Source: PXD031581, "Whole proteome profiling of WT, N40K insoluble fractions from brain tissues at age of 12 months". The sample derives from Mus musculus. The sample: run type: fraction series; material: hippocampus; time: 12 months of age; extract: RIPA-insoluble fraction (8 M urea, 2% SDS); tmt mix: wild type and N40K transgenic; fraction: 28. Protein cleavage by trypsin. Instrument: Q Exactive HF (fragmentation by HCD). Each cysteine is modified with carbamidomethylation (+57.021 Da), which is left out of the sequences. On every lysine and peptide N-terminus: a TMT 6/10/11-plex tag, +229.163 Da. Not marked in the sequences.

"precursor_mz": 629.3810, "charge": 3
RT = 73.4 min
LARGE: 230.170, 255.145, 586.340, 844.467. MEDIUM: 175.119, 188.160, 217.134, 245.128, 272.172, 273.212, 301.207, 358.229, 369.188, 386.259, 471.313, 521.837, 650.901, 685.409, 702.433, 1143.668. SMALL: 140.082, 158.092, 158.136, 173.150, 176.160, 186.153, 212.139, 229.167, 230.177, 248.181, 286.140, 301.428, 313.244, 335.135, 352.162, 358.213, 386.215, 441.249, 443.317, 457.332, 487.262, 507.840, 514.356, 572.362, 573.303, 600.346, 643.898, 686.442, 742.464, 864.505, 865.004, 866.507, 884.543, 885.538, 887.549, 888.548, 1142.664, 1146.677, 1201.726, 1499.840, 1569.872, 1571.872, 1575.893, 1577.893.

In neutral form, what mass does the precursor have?
1885.121 Da, which is the difference m/z − 1.00728 multiplied by 3.

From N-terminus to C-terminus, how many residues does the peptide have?
13 residues in total.

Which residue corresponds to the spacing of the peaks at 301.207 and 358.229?
Observed difference: 57.022. Matching residue: glycine (G). Residue mass: 57.021.

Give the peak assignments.
y1 +R at 175.119, y2 +P at 272.172, y3 +N at 386.215, y4 +T at 487.262, y5 +I at 600.346, y7 +PF at 844.467, y8 +K at 1201.726, y9^2 +V at 650.901, b1 +A at 301.207, b2 +G at 358.229, b3 +L at 471.313, b4 +D at 586.340, b5 +V at 685.409, b6^2 +K at 521.837, b8^2 +PF at 643.898, y1-NH3 at 158.092, y2-NH3 at 255.145, y3-NH3 at 369.188, a1 at 273.212, a3 at 443.317, internal PF-CO at 217.134, internal PF at 245.128, internal GLD at 286.140, internal PFI at 358.213, internal VK at 457.332, internal DVK at 572.362, internal PFITN at 573.303, cleaved tag at 230.170

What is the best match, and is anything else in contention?
AGLDVKPFITNPR
Estimated confidence: 0.99

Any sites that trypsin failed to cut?
None were missed.

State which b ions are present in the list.
b1, b2, b3, b4, b5, b6 and b8.

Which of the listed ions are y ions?
y1, y2, y3, y4, y5, y7, y8 and y9.

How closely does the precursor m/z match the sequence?
The deviation from the calculated m/z of 629.3803 is +1.1 ppm.